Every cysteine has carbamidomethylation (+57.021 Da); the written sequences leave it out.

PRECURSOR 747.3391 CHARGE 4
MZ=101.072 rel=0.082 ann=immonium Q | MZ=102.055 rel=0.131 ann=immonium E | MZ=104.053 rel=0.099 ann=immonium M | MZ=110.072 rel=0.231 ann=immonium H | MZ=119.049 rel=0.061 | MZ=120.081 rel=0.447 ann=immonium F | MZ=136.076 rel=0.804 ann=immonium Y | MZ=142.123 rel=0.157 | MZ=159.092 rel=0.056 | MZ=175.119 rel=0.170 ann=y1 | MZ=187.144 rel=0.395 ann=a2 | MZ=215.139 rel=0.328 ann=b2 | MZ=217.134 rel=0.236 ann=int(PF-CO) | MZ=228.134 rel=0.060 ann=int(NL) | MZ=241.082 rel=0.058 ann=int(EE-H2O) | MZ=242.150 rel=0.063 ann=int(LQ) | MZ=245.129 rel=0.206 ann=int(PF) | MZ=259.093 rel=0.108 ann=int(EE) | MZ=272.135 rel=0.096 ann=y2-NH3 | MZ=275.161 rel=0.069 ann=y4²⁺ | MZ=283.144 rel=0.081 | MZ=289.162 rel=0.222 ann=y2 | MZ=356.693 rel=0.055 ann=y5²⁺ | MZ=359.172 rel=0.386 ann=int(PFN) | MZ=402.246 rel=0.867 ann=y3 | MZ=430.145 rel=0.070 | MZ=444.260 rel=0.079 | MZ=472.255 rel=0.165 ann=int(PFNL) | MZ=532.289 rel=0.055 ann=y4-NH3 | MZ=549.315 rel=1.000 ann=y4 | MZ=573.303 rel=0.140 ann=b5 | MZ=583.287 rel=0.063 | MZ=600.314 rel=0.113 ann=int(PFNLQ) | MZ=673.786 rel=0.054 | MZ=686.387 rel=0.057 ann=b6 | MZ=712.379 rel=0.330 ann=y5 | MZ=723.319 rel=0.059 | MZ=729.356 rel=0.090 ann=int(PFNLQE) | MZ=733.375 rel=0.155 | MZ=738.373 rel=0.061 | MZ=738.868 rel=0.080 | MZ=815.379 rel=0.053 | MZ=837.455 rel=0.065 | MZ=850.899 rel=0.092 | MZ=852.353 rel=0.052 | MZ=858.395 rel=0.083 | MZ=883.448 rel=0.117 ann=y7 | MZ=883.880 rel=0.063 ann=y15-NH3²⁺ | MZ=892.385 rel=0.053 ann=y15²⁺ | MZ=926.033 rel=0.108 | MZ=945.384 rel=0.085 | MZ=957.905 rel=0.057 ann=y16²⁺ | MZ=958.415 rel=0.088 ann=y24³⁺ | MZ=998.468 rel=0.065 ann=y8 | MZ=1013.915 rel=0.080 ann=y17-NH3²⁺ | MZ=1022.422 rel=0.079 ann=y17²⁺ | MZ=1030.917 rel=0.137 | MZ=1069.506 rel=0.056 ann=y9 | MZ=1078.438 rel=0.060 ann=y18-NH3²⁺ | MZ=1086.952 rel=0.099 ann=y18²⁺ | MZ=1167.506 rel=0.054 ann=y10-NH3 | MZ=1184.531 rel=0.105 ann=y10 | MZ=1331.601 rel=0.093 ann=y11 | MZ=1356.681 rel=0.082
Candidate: ITPFNLQEEMEEGHFDADGNYFLNR
ID confidence: 99%
Mods: none
Formula: C132H188N34O44S
Matched intensity: 82%
Bonds covered: 18 of 24

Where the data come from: Origin (species): Homo sapiens. Recorded for this sample: material: bladder tissue; method: LC-MS/MS, Q Exactive HF. enzyme=trypsin. For these spectra the fragmentation method was HCD.